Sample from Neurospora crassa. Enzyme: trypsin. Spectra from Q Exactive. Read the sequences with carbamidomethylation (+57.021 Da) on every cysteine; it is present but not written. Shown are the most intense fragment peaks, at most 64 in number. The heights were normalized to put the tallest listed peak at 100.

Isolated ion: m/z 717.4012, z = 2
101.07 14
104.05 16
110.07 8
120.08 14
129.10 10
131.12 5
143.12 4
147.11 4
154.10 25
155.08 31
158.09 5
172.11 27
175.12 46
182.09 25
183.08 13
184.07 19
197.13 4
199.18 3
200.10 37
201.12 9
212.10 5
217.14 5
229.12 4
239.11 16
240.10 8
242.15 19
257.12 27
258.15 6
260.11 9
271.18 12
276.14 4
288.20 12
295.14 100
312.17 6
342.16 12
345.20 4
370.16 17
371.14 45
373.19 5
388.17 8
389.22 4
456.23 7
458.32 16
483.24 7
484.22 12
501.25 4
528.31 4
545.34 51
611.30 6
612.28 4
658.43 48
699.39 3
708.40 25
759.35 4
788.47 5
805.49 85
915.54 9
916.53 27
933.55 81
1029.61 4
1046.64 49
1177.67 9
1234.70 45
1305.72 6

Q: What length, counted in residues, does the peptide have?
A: 13 amino acid residues.

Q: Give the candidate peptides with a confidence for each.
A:
- QAGMLQFLSGILR (0.99)

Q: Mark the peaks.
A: 805.49 y7, 933.55 y8, 545.34 y5, 1046.64 y9, 658.43 y6, 175.12 y1, 1234.70 y11, 371.14 b4-17, 200.10 b2, 257.12 b3, 172.11 a2, 916.53 y8-17, 708.40 precursor-18^2+, 182.09 b2-18, 242.15 LQ internal, 370.16 b4-18, 458.32 y4, 239.11 b3-18, 104.05 imm M, 101.07 a1, 120.08 imm F, 183.08 b2-17, 288.20 y2, 484.22 b5-17, 271.18 y2-17, 201.12 LS internal, 260.11 AGM internal, 1177.67 y10, 915.54 y8-18, 240.10 b3-17, 388.17 b4, 483.24 b5-18, 611.30 b6-18, 258.15 LSG internal, 373.19 MLQ internal, 158.09 y1-17, 788.47 y7-17, 389.22 LQF internal, 501.25 b5, 759.35 b7-17, 276.14 QF internal, 1029.61 y9-17, 612.28 b6-17, 528.31 y5-17

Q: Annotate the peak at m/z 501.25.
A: The identity of the m/z 501.25 peak is b5: the first 5 residues (QAGML), charge 1+.

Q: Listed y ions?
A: y1, y2, y4, y5, y6, y7, y8, y9, y10 and y11.

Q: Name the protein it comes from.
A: Coatomer subunit gamma (NCU01992, Q7SFN9), residues 411 to 423.

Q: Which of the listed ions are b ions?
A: b2, b3, b4 and b5.